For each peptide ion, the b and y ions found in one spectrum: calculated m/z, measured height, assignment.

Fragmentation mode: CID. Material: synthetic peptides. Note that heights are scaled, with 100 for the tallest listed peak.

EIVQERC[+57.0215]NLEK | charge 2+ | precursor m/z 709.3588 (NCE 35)
243.1339 11 (b(2))
276.1554 14 (y(2))
389.2395 7 (y(3))
470.2609 7 (b(4))
503.2824 7 (y(4))
515.2427 11 (b(8)(2+))
538.7613 25 (y(8)(2+))
571.7848 18 (b(9)(2+))
588.2955 71 (y(9)(2+))
599.3035 7 (b(5))
636.3061 7 (b(10)(2+))
644.8375 54 (y(10)(2+))
663.3130 18 (y(5))
755.4046 11 (b(6))
819.4141 46 (y(6))
915.4353 7 (b(7))
948.4567 29 (y(7))
1029.4781 39 (b(8))
1076.5153 29 (y(8))
1142.5623 68 (b(9))
1175.5837 18 (y(9))
1271.6049 100 (b(10))

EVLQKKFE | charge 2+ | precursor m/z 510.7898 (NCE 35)
148.0604 5 (y(1))
229.1183 23 (b(2))
276.1630 5 (y(4)(2+))
295.1288 46 (y(2))
299.6816 2 (b(5)(2+))
340.1923 5 (y(5)(2+))
342.2024 8 (b(3))
363.7291 6 (b(6)(2+))
396.7343 100 (y(6)(2+))
423.2238 34 (y(3))
437.2633 69 (b(7)(2+))
446.2686 89 (y(7)(2+))
470.2609 12 (b(4))
551.3188 41 (y(4))
598.3559 7 (b(5))
679.3774 22 (y(5))
726.4509 31 (b(6))
792.4614 61 (y(6))
873.5193 8 (b(7))
891.5298 4 (y(7))

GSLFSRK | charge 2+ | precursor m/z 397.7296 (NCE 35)
145.0608 3 (b(2))
147.1128 7 (y(1))
258.1448 9 (b(3))
269.1608 9 (y(4)(2+))
303.2139 5 (y(2))
324.6768 2 (b(6)(2+))
325.7029 91 (y(5)(2+))
369.2189 30 (y(6)(2+))
390.2459 48 (y(3))
537.3143 100 (y(4))
648.3464 14 (b(6))
650.3984 15 (y(5))

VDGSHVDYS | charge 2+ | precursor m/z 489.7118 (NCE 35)
215.1026 32 (b(2))
269.1132 37 (y(2))
272.1241 2 (b(3))
354.1534 2 (y(6)(2+))
355.6588 3 (b(7)(2+))
359.1561 1 (b(4))
382.6641 4 (y(7)(2+))
384.1401 6 (y(3))
437.1905 100 (b(8)(2+))
440.1776 3 (y(8)(2+))
483.2086 10 (y(4))
496.2150 4 (b(5))
595.2834 15 (b(6))
620.2675 4 (y(5))
707.2995 3 (y(6))
710.3104 52 (b(7))
764.3210 71 (y(7))
873.3737 90 (b(8))
879.3479 21 (y(8))

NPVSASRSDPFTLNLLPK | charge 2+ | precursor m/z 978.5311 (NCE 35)
357.2496 4 (y(3))
469.2405 2 (b(5))
470.3337 3 (y(4))
506.2463 2 (b(10)(2+))
556.2725 2 (b(6))
579.7805 1 (b(11)(2+))
584.3766 5 (y(5))
622.8479 3 (y(11)(2+))
630.3044 7 (b(12)(2+))
686.8464 13 (b(13)(2+))
697.4607 5 (y(6))
700.8984 3 (y(12)(2+))
712.3737 12 (b(7))
743.8679 34 (b(14)(2+))
779.9330 4 (y(14)(2+))
799.4057 8 (b(8))
800.4099 37 (b(15)(2+))
823.4490 3 (y(15)(2+))
856.9520 14 (b(16)(2+))
872.9832 6 (y(16)(2+))
905.4783 11 (b(17)(2+))
914.4326 100 (b(9))
921.5096 6 (y(17)(2+))
945.5768 5 (y(8))
1011.4854 3 (b(10))
1042.6295 46 (y(9))
1157.6565 4 (y(10))
1158.5538 8 (b(11))
1244.6885 3 (y(11))
1259.6014 3 (b(12))
1372.6855 7 (b(13))
1400.7897 1 (y(12))
1486.7285 5 (b(14))
1487.8217 2 (y(13))
1558.8588 1 (y(14))
1599.8125 8 (b(15))
1645.8907 2 (y(15))
1712.8966 52 (b(16))
1809.9493 1 (b(17))

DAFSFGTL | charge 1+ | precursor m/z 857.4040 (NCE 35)
334.1397 3 (b(3))
421.1718 6 (b(4))
437.2395 13 (y(4))
524.2715 23 (y(5))
568.2402 18 (b(5))
625.2617 22 (b(6))
671.3399 20 (y(6))
726.3093 100 (b(7))

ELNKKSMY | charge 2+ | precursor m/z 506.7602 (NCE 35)
182.0812 75 (y(1))
243.1339 25 (b(2))
385.6969 75 (y(6)(2+))
416.2233 100 (b(7)(2+))
442.2390 75 (y(7)(2+))
528.2487 50 (y(4))
656.3436 25 (y(5))
770.3865 100 (y(6))
831.4393 50 (b(7))

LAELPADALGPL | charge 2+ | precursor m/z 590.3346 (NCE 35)
185.1284 7 (b(2))
229.1547 22 (y(2))
286.1761 28 (y(3))
314.1711 17 (b(3))
399.2602 24 (y(4))
427.2551 53 (b(4))
470.2973 32 (y(5))
524.3079 28 (b(5))
585.3243 6 (y(6))
656.3614 10 (y(7))
710.3719 25 (b(7))
753.4141 100 (y(8))
781.4091 22 (b(8))
866.4982 16 (y(9))
894.4931 39 (b(9))
951.5146 22 (b(10))
995.5408 2 (y(10))
1048.5674 8 (b(11))
1066.5779 11 (y(11))

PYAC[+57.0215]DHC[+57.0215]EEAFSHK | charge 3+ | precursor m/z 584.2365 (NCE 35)
261.1234 8 (b(2))
284.1717 2 (y(2))
332.1605 3 (b(3))
371.2037 2 (y(3))
372.6421 4 (b(6)(2+))
452.6575 5 (b(7)(2+))
492.1911 2 (b(4))
504.2162 7 (y(8)(2+))
517.1788 11 (b(8)(2+))
518.2722 5 (y(4))
572.7457 28 (y(9)(2+))
589.3093 2 (y(5))
607.2181 5 (b(5))
617.2186 7 (b(10)(2+))
630.2591 3 (y(10)(2+))
690.7528 1 (b(11)(2+))
710.2744 11 (y(11)(2+))
718.3519 6 (y(6))
734.2688 1 (b(12)(2+))
744.2770 8 (b(6))
745.7930 100 (y(12)(2+))
802.7983 9 (b(13)(2+))
827.3246 48 (y(13)(2+))
847.3945 5 (y(7))
1007.4251 4 (y(8))

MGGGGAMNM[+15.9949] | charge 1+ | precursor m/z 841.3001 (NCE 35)
246.0907 2 (b(3))
280.0962 18 (y(2))
303.1122 2 (b(4))
360.1336 2 (b(5))
411.1367 54 (y(3))
431.1707 32 (b(6))
482.1738 15 (y(4))
539.1953 17 (y(5))
562.2112 76 (b(7))
596.2167 24 (y(6))
653.2382 75 (y(7))
676.2542 100 (b(8))
710.2596 20 (y(8))

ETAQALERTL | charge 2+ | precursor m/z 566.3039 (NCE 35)
231.0975 4 (b(2))
233.1496 28 (y(2))
302.1347 4 (b(3))
389.2507 69 (y(3))
415.7402 9 (y(7)(2+))
430.1932 10 (b(4))
450.2327 21 (b(8)(2+))
451.2587 14 (y(8)(2+))
501.2303 88 (b(5))
518.2933 100 (y(4))
614.3144 17 (b(6))
631.3774 69 (y(5))
702.4145 60 (y(6))
743.3570 17 (b(7))
830.4730 14 (y(7))
899.4581 30 (b(8))
901.5101 14 (y(8))
1000.5058 4 (b(9))